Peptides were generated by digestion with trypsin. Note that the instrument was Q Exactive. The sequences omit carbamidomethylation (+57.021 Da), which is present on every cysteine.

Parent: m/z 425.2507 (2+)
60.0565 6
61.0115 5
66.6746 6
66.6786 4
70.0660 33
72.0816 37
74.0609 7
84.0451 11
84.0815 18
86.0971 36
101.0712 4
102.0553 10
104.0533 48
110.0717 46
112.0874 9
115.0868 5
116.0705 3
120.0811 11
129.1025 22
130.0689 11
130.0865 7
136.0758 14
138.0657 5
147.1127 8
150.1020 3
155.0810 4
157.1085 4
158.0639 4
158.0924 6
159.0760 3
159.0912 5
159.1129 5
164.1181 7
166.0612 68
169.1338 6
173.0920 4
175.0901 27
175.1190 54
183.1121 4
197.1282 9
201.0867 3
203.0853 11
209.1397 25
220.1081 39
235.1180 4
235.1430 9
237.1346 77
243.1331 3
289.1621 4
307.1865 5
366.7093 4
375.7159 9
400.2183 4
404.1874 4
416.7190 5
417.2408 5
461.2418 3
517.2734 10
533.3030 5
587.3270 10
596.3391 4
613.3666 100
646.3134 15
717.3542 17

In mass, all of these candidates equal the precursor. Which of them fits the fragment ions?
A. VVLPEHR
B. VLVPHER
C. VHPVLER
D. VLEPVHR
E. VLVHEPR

C, VHPVLER. Matched b and y ions stand at 2 for A, 2 for B, 6 for C, 2 for D and 2 for E.

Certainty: 95%
Annotated peaks: {"Imm-P": 70.0660, "Imm-V": 72.0816, "Imm-E-H2O": 84.0451, "Imm-L/I": 86.0971, "Imm-E": 102.0553, "Imm-H": 110.0717, "Imm-R-NH3": 112.0874, "y1-H2O": 157.1085, "y1-NH3": 158.0924, "internal PV-CO": 169.1338, "y1": 175.1190, "internal PV": 197.1282, "a2": 209.1397, "internal HP": 235.1180, "b2": 237.1346, "internal LE": 243.1331, "y5++": 307.1865, "y6-H2O++": 366.7093, "y6++": 375.7159, "y3-NH3": 400.2183, "y3": 417.2408, "y5-NH3": 596.3391, "y5": 613.3666}